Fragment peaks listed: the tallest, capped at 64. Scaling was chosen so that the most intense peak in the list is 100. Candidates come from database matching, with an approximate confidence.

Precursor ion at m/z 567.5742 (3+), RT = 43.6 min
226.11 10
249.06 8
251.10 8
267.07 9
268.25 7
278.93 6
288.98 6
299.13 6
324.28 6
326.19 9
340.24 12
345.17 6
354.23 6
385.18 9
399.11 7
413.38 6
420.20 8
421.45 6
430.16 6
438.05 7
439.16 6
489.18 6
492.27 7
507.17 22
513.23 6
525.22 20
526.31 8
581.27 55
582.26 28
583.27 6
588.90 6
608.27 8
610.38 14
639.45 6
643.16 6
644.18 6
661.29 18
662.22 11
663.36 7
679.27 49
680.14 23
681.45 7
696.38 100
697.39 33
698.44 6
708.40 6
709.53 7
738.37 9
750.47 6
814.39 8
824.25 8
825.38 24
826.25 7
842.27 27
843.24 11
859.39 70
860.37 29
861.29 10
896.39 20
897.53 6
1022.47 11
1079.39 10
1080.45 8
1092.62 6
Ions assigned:
- 581.27: y4
- 696.38: y5 +D
- 859.39: y6 +Y
- 430.16: y6++
- 1022.47: y7 +Y
- 1079.39: y8 +G
- 588.90: y9++ +P
- 267.07: b2 +EH
- 438.05: b4 +GN
- 525.22: b5 +S
- 679.27: b7 +PG
- 340.24: b7++
- 842.27: b8 +Y
- 249.06: b2-H2O
- 420.20: b4-H2O
- 661.29: b7-H2O
- 507.17: b5-H2O or y3-NH3
- 526.31: b5 isotope
- 582.26: y4 isotope
- 680.14: b7 isotope
- 697.39: y5 isotope
- 843.24: b8 isotope
- 860.37: y6 isotope
- 1080.45: y8 isotope
Sequence: EHGNSPGYYDGRYW - 99%
PTMs: none
Monoisotopic mass: 1699.7015 Da
Error: -0.4 ppm
Share of listed intensity explained: 65%
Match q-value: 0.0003
Termini: one end was not made by the enzyme

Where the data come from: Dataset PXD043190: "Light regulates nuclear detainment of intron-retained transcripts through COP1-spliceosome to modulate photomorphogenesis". organism=Arabidopsis thaliana. Conditions of this sample: genotype: DCS5 overexpression (YFP tag); treatment: immunoprecipitation bait DCS5 (YFP tag). Proteins were proteolysed with trypsin. The instrument in this experiment was Orbitrap Fusion; ions were fragmented by HCD. MS2 resolution: low (0.5 m/z tolerance).